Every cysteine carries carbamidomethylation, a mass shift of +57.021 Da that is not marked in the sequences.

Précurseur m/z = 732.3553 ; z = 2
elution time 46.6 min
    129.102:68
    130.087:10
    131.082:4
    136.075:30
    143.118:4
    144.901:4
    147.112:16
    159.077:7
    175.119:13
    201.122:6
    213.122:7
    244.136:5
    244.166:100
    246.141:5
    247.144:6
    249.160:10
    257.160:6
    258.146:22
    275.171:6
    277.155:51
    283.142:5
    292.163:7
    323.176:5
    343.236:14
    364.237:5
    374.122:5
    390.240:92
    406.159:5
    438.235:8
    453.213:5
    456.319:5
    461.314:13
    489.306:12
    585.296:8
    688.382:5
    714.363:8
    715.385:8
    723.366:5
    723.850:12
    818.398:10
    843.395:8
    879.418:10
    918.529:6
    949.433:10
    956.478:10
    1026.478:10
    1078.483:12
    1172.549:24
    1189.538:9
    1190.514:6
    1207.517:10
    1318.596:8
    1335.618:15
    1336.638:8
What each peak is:
y1	147.11
y2	275.17
y3	438.24
y4	585.30
y6	843.40
y7	956.48
y9	1172.55
y10	1335.62
b2	292.16
b7	879.42
b8	1026.48
b9	1189.54
y1-H2O	129.10
y1-NH3	130.09
y2-H2O	257.16
y2-NH3	258.15
y10-NH3	1318.60
p-NH3^2+	723.85
int(EEF)	406.16
immonium Y	136.08
Suggested sequence: KYSEIEEFYQK
Certainty: 0.99
Modifications: none
Precursor mass error: -1.3 ppm
Bonds covered: 8 of 10
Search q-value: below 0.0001
Source protein: HCLS1-binding protein 3 (HS1BP3, Q53T59)
Protein positions: 70-80
Neutral mass: 1462.696 Da

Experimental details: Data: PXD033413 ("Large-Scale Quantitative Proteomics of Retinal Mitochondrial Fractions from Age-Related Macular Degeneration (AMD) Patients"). The sample was obtained from Homo sapiens. Recorded for this sample: material: retinal pigment epithelium, organelle-enriched fraction; clinical group: no AMD (Minnesota Grading System stage 1). The peptides come from proteins digested with trypsin. What were the spectra measured on? Orbitrap Fusion Lumos.